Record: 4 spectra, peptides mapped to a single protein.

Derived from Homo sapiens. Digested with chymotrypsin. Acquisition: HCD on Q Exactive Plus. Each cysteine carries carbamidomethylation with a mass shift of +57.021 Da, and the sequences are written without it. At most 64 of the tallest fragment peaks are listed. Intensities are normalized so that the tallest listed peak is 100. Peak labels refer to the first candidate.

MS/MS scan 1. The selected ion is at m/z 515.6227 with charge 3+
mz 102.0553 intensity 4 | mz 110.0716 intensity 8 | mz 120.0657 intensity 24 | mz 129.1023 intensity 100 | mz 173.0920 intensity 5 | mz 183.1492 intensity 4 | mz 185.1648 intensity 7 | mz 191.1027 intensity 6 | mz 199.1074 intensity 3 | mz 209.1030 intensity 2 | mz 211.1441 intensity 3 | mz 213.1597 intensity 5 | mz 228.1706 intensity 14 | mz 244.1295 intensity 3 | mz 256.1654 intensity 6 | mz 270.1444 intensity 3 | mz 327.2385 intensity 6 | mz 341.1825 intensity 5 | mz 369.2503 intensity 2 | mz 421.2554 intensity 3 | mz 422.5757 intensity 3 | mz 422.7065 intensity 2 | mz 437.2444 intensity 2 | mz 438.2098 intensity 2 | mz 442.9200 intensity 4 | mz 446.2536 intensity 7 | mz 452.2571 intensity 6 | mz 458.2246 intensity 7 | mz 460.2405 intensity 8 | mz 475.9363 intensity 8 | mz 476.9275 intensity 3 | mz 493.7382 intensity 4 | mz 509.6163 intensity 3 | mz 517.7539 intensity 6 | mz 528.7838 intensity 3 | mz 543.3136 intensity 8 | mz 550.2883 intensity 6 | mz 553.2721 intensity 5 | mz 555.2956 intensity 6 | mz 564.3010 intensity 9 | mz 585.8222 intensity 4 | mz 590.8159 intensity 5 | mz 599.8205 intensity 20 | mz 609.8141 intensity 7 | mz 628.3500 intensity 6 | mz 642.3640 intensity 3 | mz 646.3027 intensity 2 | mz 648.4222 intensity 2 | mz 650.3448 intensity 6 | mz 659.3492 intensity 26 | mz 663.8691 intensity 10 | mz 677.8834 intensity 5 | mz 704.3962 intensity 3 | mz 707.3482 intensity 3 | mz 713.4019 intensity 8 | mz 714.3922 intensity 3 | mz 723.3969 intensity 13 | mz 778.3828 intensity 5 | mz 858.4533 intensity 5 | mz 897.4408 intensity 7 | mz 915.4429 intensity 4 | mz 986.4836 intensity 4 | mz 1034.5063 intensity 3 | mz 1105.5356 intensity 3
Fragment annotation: 659.3492 y13++; 120.0657 y1; 228.1706 b2; 723.3969 y14++; 460.2405 y5; 713.4019 b14++; 110.0716 imm. H; 543.3136 b10++; 609.8141 y12++; 897.4408 y9; 185.1648 int(VI-CO); 517.7539 y10++; 650.3448 y13-H2O++; 191.1027 y2; 327.2385 b3; 553.2721 y11++; 173.0920 y2-H2O; 213.1597 int(VI); 341.1825 int(PTAA); 677.8834 b13++; 102.0553 y1-H2O; 244.1295 y3-H2O; 270.1444 int(PTA); 1105.5356 y11; 421.2554 int(VIAH); 642.3640 b12++; 199.1074 int(PT); 509.6163 p-H2O+++; 211.1441 b2-NH3; 714.3922 y14-H2O++; 704.3962 b14-H2O++; 1034.5063 y10; 438.2098 int(HGKD); 648.4222 b6; 209.1030 int(AH)
Putative IDs: {"VKVIAHGKDHPTAAT": 0.99}

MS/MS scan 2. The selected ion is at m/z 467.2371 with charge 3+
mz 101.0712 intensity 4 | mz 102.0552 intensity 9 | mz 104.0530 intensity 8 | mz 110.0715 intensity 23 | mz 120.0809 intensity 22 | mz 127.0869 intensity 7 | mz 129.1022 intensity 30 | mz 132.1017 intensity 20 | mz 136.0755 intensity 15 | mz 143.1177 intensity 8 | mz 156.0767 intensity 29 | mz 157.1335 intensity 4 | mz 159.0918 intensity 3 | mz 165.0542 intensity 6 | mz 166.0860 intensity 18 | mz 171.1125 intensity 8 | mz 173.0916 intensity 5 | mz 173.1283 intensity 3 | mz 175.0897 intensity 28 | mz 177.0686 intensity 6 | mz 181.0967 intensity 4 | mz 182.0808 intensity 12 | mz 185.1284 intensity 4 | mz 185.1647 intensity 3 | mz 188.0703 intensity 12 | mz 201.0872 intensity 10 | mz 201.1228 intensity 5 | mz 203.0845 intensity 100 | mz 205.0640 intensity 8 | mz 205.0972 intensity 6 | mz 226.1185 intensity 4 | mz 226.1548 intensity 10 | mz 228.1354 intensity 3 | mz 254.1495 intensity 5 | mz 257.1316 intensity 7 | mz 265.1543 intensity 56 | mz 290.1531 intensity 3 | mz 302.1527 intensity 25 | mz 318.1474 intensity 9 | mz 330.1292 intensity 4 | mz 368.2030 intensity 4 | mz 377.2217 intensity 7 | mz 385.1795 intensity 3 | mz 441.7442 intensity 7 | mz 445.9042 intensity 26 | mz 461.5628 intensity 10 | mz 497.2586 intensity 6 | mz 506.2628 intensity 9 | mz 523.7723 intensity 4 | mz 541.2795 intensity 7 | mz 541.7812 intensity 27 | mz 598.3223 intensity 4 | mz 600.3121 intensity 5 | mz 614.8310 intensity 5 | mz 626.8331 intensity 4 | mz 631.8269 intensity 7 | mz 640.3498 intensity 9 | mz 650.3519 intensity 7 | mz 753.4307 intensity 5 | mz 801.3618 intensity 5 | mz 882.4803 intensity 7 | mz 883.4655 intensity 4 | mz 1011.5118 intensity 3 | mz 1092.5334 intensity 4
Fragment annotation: 156.0767 y1; 541.7812 y10++; 445.9042 p-CH4SO+++; 110.0715 imm. H; 461.5628 p-NH3+++; 506.2628 y9++; 102.0552 imm. E; 640.3498 y6; 318.1474 b3; 104.0530 imm. M; 205.0640 b2; 541.2795 y5; 882.4803 y8; 441.7442 y8++; 377.2217 y7++; 497.2586 y9-H2O++; 177.0686 a2; 753.4307 y7; 254.1495 b3-CH4SO; 598.3223 y11++; 626.8331 y12++; 330.1292 int(AEE); 1011.5118 y9; 385.1795 y4; 290.1531 a3
Putative IDs: {"M[+15.9949]GLAEELVRAGTH": 0.99}

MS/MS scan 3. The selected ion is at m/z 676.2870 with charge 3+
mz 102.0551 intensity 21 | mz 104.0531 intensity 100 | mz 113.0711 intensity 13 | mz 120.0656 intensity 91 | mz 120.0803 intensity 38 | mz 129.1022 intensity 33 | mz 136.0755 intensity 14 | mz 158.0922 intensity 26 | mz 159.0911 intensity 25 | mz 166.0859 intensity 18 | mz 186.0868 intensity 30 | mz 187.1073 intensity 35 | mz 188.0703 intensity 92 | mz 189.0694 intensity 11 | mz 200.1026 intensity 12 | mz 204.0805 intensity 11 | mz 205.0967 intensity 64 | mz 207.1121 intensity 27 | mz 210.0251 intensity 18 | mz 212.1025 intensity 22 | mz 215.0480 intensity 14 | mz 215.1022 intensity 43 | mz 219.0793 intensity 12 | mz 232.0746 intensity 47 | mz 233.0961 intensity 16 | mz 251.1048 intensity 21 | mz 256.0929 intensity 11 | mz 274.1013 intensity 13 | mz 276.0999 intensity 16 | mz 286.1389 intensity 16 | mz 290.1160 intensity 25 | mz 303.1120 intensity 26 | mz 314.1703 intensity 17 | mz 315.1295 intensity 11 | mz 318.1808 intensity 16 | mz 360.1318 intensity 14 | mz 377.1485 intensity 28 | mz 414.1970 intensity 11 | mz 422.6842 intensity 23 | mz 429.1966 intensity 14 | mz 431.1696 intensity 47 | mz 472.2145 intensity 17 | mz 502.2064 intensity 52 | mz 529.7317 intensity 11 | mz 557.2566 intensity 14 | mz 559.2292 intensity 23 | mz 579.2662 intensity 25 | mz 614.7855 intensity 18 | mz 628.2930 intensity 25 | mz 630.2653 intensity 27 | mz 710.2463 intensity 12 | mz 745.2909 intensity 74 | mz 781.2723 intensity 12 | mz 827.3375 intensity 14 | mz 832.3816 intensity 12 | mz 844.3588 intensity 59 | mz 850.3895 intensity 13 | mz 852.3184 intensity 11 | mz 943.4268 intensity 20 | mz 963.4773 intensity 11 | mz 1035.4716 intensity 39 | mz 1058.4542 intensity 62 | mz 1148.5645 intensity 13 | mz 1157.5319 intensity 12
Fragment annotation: 104.0531 imm. M; 120.0656 y1; 745.2909 b8; 1058.4542 b11; 844.3588 b9; 502.2064 b5; 232.0746 b2; 431.1696 b4; 215.1022 int(DV); 187.1073 int(DV-CO); 377.1485 y4-H2O; 630.2653 b7; 303.1120 b3; 290.1160 y3-H2O; 559.2292 b6; 251.1048 y2; 102.0551 y1-H2O; 943.4268 b10; 314.1703 int(DVV); 276.0999 int(MSG); 233.0961 y2-H2O; 286.1389 int(ADV); 429.1966 int(DVVD); 360.1318 int(CAQ); 827.3375 b9-NH3; 274.1013 int(ADS); 1157.5319 b12; 200.1026 int(AQ); 219.0793 int(SM); 710.2463 y7-H2O; 189.0694 int(GM); 852.3184 y9-H2O; 204.0805 a2; 315.1295 int(AGAD); 256.0929 int(ADS-H2O)
Putative IDs: {"ACAQAGADVVDVAADSMSGMT": 0.99}

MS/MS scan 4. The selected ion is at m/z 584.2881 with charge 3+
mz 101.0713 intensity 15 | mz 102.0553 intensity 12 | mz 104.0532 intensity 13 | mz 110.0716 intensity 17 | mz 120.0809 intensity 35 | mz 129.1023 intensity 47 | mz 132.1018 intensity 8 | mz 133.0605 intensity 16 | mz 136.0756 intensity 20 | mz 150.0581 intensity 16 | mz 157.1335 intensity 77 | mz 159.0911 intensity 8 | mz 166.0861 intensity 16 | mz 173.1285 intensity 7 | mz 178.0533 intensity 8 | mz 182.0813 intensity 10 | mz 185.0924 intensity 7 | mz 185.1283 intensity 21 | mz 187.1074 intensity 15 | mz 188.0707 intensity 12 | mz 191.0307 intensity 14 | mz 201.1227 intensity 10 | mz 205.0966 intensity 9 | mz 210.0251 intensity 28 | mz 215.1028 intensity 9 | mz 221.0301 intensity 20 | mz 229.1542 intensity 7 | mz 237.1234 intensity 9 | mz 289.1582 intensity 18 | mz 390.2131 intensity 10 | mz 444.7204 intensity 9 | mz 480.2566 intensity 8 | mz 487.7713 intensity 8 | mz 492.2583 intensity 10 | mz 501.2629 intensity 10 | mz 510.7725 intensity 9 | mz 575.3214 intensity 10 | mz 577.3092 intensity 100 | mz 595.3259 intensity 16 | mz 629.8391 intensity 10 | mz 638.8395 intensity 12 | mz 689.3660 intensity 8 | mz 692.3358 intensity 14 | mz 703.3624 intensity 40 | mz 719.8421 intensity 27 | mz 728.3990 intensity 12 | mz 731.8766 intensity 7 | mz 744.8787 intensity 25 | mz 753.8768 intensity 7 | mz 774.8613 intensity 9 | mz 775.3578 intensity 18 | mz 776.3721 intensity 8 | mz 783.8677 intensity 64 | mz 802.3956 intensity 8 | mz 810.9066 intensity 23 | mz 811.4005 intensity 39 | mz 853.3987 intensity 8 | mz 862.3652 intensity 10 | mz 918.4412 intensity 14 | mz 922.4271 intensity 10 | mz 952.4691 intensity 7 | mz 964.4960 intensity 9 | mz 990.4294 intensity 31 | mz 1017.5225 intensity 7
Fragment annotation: 577.3092 y5; 157.1335 a2; 783.8677 y13++; 120.0809 imm. F; 719.8421 y12++; 185.1283 b2; 289.1582 y5++; 775.3578 y13-NH3++; 166.0861 y1; 101.0713 imm. Q; 692.3358 y6; 102.0553 imm. E; 922.4271 y8; 774.8613 y13-H2O++; 480.2566 y4
Putative IDs: {"AIQCRVTTEDPARSF": 0.99}

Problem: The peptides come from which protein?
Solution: Pyruvate carboxylase, mitochondrial (PC, P11498).

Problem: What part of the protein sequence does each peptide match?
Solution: AIQCRVTTEDPARSF (373-387), VKVIAHGKDHPTAAT (427-441), MGLAEELVRAGTH (724-736), ACAQAGADVVDVAADSMSGMT (785-805).

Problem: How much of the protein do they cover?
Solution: Residues covered: 64; residues in the protein: 1178; coverage: 5%.